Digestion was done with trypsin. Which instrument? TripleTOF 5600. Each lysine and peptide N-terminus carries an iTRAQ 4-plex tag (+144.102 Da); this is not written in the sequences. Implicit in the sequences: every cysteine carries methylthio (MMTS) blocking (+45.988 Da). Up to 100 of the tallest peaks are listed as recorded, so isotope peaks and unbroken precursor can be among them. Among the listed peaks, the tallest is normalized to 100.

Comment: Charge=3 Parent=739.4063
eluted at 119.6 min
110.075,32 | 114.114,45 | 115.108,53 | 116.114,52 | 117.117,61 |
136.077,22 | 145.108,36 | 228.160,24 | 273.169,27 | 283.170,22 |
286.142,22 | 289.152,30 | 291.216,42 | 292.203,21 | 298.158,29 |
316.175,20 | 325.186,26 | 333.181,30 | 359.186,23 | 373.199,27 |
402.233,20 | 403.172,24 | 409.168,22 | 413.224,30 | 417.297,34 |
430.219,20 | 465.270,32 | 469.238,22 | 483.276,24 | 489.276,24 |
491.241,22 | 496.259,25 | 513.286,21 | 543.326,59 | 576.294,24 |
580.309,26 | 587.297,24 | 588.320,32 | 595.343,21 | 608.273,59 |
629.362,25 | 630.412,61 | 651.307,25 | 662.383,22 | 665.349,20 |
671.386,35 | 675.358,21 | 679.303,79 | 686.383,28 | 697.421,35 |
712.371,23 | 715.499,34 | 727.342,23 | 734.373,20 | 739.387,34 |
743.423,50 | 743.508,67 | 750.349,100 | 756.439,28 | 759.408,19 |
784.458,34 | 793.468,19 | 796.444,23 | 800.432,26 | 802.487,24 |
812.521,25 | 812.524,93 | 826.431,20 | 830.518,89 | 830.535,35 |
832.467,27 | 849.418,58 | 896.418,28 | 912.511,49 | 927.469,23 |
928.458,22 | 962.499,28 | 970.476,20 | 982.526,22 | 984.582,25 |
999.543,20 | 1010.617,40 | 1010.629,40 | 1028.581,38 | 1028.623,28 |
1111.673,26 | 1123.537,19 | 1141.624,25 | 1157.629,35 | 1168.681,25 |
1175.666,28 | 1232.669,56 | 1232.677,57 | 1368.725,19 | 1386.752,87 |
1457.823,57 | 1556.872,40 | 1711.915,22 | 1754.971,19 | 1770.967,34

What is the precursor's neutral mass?
Subtract 1.00728 from the m/z and multiply the result by 3: 2215.197 Da.

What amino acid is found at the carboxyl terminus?
Glycine, symbol G.

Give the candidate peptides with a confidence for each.
  KVNLSPTM(+15.99)GPGVAVDLSGLG	almost certain

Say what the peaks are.
reporter 114.114; reporter 115.108; reporter 116.114; reporter 117.117; intact tag 145.108; internal SPT 286.142; internal PGVA 325.186; y4 333.181; b3 630.412; b12++ 743.423; b4 743.508; b5-H2O 812.524; b5 830.535; b7-H2O 1010.629; b7 1028.623; b8-CH4SO 1111.673; b8 1175.666; b9 1232.677; b11 1386.752; b13 1556.872; b15 1770.967

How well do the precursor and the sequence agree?
Compared with the calculated m/z (739.4115), the error amounts to -7.0 ppm.